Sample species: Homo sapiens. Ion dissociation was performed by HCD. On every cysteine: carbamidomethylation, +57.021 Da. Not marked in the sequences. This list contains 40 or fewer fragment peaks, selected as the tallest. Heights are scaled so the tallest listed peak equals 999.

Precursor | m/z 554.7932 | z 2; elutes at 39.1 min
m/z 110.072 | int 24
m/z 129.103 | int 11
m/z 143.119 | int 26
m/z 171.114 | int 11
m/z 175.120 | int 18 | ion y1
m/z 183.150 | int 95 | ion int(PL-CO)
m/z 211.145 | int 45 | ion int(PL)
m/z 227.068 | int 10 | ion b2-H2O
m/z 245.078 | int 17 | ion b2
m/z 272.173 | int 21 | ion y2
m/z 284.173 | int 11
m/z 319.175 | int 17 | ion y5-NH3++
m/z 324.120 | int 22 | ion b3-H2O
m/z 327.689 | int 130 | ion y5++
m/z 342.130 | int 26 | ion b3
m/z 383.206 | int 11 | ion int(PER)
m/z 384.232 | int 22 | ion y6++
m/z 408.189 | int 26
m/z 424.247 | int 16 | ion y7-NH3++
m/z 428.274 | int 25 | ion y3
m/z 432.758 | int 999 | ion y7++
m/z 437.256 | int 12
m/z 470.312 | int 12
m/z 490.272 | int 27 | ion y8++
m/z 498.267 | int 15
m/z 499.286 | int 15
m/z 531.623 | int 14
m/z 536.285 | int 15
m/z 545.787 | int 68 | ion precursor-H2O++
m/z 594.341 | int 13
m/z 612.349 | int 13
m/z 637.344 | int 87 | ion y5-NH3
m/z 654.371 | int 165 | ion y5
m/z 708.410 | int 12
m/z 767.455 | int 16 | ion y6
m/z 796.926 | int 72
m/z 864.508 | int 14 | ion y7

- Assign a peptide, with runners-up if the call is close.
  EN(deam)PLPERPR
Conf.: high
Not ruled out: none

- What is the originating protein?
  Serine/threonine-protein kinase PLK1 (PLK1, P53350), residues 348 to 356.